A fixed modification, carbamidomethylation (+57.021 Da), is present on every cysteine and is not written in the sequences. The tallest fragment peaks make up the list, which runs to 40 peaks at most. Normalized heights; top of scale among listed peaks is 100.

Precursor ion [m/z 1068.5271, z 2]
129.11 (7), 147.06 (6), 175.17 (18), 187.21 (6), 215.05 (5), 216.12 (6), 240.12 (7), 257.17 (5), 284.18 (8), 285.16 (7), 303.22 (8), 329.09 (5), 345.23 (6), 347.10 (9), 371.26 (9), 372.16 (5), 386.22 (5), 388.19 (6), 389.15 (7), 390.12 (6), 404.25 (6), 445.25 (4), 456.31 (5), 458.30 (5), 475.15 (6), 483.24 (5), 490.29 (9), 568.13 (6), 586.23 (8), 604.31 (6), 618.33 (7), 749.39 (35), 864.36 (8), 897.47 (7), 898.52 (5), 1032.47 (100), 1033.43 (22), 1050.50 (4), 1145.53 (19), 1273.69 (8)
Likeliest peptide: ITSSQSMQQLPADMQTTLR
Probability: 0.99
Mods: none
Monoisotopic mass: 2135.0351 Da
Intensity explained: 65%
Cleavages seen: 10 of 18
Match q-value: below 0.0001
Observed mass: 2135.040 Da
Explained peaks:
ion	m/z
y1	175.17
y4	490.29
y5	618.33
y6	749.39
y7	864.36
y9	1032.47
y10	1145.53
y11	1273.69
b2	215.05
b6	604.31
b3-H2O	284.18
b6-H2O	586.23
a2	187.21
y3-H2O or b4-H2O	371.26
y9 iso1	1033.43

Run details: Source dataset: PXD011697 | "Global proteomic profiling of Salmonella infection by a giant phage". The sample under study is from Salmonella phage SPN3US. Proteins were proteolysed with trypsin. Data were collected on Orbitrap Fusion Lumos. Low-resolution MS/MS; allow 0.5 m/z on fragment masses.